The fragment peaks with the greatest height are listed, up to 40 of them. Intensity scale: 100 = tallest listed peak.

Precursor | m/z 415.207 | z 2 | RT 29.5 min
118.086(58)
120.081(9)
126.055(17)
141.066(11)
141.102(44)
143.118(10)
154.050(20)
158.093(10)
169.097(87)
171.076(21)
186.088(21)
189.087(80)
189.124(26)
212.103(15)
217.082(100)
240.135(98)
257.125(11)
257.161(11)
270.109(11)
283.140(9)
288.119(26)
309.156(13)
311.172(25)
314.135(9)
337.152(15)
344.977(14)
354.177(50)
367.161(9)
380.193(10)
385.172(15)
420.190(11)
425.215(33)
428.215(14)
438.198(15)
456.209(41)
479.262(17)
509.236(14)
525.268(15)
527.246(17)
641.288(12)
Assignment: SEAPAANAV (firm)
Formula: C34H56N10O14 | Monoisotopic mass: 828.3977 Da | Protein's organism: Homo sapiens | Order taken from the database: S1-E2
Assignments:
118.086: y1
189.124: y2
217.082: b2
288.119: b3
385.172: b4
456.209: b5
527.246: b6
641.288: b7
428.215: y5-NH3
525.268: y6-NH3
270.109: b3-H2O
367.161: b4-H2O
438.198: b5-H2O
509.236: b6-H2O
189.087: a2
141.102: int. AP-CO
158.093: int. AN-CO
169.097: int. AP
186.088: int. AN
240.135: int. APA
257.125: int. AAN
311.172: int. APAA
354.177: int. PAAN
425.215: int. PAANA

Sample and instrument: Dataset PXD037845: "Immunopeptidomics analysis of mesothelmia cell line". Derived from Homo sapiens. Enzyme field: none; sample not digested. Note that the instrument was Orbitrap Fusion.